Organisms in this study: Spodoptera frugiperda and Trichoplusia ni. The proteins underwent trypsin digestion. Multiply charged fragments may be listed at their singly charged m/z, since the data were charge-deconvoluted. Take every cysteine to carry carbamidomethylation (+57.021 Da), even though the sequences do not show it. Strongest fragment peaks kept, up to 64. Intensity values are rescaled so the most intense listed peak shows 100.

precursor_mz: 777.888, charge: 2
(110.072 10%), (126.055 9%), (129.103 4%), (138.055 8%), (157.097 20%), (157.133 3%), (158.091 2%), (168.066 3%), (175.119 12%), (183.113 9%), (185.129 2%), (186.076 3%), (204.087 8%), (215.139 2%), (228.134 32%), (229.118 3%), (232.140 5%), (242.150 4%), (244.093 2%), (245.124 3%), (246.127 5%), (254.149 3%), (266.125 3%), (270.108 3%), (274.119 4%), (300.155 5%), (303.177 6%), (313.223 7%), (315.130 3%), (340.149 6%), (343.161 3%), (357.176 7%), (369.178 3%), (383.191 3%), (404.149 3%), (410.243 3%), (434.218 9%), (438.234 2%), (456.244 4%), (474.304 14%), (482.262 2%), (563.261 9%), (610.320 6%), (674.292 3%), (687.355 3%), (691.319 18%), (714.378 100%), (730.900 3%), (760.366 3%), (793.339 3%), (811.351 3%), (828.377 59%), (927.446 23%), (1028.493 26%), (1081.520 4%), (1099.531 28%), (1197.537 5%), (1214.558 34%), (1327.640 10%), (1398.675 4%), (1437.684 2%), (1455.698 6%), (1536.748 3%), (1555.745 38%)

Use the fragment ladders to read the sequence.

The precursor m/z of 777.888 at charge 2+ translates to a neutral mass of 1553.761 Da.

y series | from C-terminus | start H2O + H+ (19.018):
y1 175.119: +156.101 = R
y2 232.140: +57.021 = G
y3 303.177: +71.037 = A
y4 434.218: +131.041 = M
y5 563.261: +129.043 = E
y6 691.319: +128.058 = Q
y7 828.377: +137.058 = H
y8 927.446: +99.069 = V
y9 1028.493: +101.047 = T
y10 1099.531: +71.038 = A
y11 1214.558: +115.027 = D
y12 1327.640: +113.082 = L/I
y13 1398.675: +71.035 = A
y14 1455.698: +57.023 = G
The gap from the last y ion to the whole peptide (MH+) is 99.07, which corresponds to V

b ions, from the N-terminus, starting at a proton (1.007):
b ion 157.097: +156.090 = possibly R, or G + V
b ion 228.134: +71.037 = A
b ion 456.244: +228.110 = possibly D + L/I, or E + V, or M + P

The matched peptide reads VGALDATVHQEMAGR and has a calculated mass of 1553.762 Da. Caveat: nothing in these steps tells L from I.

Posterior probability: 99%
What each peak is:
828.377,y7
1214.558,y11
228.134,b3
1099.531,y10
1028.493,y9
927.446,y8
157.097,b2
691.319,y6
175.119,y1
110.072,Imm-H
1327.640,y12
434.218,y4
563.261,y5
357.176,int GALD
1455.698,y14
303.177,y3
610.320,b7-H2O
232.140,y2
300.155,int ALD
1197.537,y11-NH3
1398.675,y13
242.150,int GAL
129.103,a2
456.244,b5
1081.520,y10-H2O
674.292,y6-NH3
266.125,int HQ
229.118,int LD
811.351,y7-NH3
157.133,int AL-CO
158.091,y1-NH3
1437.684,y14-H2O
438.234,b5-H2O
185.129,int AL